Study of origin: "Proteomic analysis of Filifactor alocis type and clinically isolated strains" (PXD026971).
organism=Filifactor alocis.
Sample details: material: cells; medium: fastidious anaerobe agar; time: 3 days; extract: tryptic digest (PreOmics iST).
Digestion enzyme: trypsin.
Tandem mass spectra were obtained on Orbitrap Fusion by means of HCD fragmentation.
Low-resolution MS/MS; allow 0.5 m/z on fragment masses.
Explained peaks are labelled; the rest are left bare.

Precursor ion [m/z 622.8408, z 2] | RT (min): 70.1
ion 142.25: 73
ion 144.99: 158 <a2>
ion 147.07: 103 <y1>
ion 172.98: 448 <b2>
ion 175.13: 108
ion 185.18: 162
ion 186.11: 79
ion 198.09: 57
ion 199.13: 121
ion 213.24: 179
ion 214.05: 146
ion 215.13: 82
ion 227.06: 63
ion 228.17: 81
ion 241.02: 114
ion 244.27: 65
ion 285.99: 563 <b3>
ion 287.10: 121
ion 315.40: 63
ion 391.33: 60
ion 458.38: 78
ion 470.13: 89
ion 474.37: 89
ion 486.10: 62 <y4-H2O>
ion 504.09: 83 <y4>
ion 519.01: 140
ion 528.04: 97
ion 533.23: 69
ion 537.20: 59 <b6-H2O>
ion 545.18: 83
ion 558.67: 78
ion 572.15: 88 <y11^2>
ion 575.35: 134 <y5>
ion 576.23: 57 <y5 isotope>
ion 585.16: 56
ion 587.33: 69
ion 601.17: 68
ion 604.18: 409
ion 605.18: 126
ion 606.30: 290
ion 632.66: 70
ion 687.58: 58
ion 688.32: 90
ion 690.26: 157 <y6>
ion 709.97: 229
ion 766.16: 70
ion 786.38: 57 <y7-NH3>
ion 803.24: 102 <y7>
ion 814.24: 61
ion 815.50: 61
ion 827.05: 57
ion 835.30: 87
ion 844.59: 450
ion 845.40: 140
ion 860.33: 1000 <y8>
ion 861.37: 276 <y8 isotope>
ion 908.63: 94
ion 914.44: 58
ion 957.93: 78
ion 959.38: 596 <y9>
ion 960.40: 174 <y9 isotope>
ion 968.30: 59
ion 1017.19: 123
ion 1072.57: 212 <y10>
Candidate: TALVGLDAIDEK
Confidence: 99%
Other contenders: none close
Chemical formula: C54H93N13O20; Theoretical neutral mass: 1243.6660 Da; Precursor error: +0.9 ppm; Explained intensity: 46%; Bond coverage: 9 of 11; Protein: Amidinotransferase family protein (HMPREF0389_00349, D6GRZ3); Stretches of unproven order: I9-E11